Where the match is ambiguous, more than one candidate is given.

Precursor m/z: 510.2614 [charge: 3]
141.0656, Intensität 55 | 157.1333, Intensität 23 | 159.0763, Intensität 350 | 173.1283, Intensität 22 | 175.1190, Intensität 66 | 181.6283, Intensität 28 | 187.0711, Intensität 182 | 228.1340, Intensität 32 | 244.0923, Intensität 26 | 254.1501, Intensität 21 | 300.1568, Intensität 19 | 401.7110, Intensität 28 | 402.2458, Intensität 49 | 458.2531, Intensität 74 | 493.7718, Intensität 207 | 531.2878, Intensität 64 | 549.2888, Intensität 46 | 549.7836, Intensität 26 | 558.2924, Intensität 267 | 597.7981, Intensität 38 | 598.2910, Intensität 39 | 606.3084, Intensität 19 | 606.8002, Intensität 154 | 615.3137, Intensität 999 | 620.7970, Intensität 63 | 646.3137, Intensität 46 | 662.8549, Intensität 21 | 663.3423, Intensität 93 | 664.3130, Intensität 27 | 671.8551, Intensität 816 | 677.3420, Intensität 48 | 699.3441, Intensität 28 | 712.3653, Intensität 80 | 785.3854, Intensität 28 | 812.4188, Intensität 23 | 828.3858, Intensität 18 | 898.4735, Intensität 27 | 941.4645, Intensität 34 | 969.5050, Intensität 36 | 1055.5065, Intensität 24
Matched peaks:
ion	m/z
y1	175.1190
y3	402.2458
y4	531.2878
y5	646.3137
y6²⁺	401.7110
y7²⁺	458.2531
y8²⁺	493.7718
y9²⁺	558.2924
y10²⁺	615.3137
y11²⁺	671.8551
b2	187.0711
b3	300.1568
y6-NH3	785.3854
y7-NH3	898.4735
y8-NH3	969.5050
y9-H2O²⁺	549.2888
y9-NH3²⁺	549.7836
y10-H2O²⁺	606.3084
y10-NH3²⁺	606.8002
y11-H2O²⁺	662.8549
y11-NH3²⁺	663.3423
a2	159.0763
int. LN	228.1340
int. NE	244.0923
Best match: DALNEALRDELNR
Reliability: 99%
Close rivals: none in contention
Mods: none | Precursor error: -1.2 ppm | Share of listed intensity explained: 87%

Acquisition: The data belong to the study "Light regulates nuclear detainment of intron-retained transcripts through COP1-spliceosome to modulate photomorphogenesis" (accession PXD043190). Sample from Arabidopsis thaliana. Sample details: genotype: DCS3 overexpression (HA tag); treatment: immunoprecipitation bait DCS3 (HA tag). The peptides result from digestion with trypsin. Fragmentation was carried out by HCD, with Orbitrap Fusion as the instrument.